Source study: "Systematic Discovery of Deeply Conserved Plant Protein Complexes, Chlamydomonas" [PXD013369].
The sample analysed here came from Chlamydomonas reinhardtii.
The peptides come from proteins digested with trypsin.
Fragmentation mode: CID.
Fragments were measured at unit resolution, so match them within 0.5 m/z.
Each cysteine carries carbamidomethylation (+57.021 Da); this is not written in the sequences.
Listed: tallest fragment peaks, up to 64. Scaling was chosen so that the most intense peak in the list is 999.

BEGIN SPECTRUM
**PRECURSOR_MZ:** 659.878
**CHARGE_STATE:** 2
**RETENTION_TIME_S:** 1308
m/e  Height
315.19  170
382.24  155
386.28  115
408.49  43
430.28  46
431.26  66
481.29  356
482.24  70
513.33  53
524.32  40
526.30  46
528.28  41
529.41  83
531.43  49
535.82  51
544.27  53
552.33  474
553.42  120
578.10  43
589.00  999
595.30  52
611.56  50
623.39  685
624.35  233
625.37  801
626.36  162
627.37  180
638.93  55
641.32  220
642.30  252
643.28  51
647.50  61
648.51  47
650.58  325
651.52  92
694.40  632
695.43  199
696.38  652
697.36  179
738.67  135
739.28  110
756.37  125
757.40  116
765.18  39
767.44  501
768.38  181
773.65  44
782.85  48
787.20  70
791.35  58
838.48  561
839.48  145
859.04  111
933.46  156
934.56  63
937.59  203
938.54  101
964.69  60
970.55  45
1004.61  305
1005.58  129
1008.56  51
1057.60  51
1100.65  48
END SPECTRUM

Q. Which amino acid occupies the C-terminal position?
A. The residue is lysine (K).

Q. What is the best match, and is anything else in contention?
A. {"AAPAAVAAAPAAAPAK": "confident"}

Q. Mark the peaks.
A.
m/z 315.19: y3
m/z 382.24: b5
m/z 386.28: y4
m/z 481.29: b6
m/z 482.24: b6 isotope
m/z 524.32: a7
m/z 528.28: y6
m/z 552.33: b7
m/z 553.42: b7 isotope
m/z 589.00: y14++
m/z 623.39: b8
m/z 624.35: b8 isotope
m/z 625.37: y7
m/z 626.36: y7 isotope
m/z 650.58: precursor-H2O++
m/z 694.40: b9
m/z 695.43: b9 isotope
m/z 696.38: y8
m/z 697.36: y8 isotope
m/z 767.44: y9
m/z 768.38: y9 isotope
m/z 791.35: b10
m/z 838.48: y10
m/z 839.48: y10 isotope
m/z 933.46: b12
m/z 934.56: b12 isotope
m/z 937.59: y11
m/z 938.54: y11 isotope
m/z 1004.61: b13
m/z 1005.58: b13 isotope
m/z 1008.56: y12

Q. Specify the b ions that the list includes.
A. b5, b6, b7, b8, b9, b10, b12 and b13.

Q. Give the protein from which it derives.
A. Dihydrolipoamide acetyltransferase component of pyruvate dehydrogenase complex (CHLRE_03g158900v5, A0A2K3DW88), residues 237 to 252.

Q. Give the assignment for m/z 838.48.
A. m/z 838.48 represents y10, namely the last 10 residues (AAAPAAAPAK), charge 1+.

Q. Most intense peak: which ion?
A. The ion y14++ accounts for m/z 589.00: the last 14 residues (PAAVAAAPAAAPAK), charge 2+.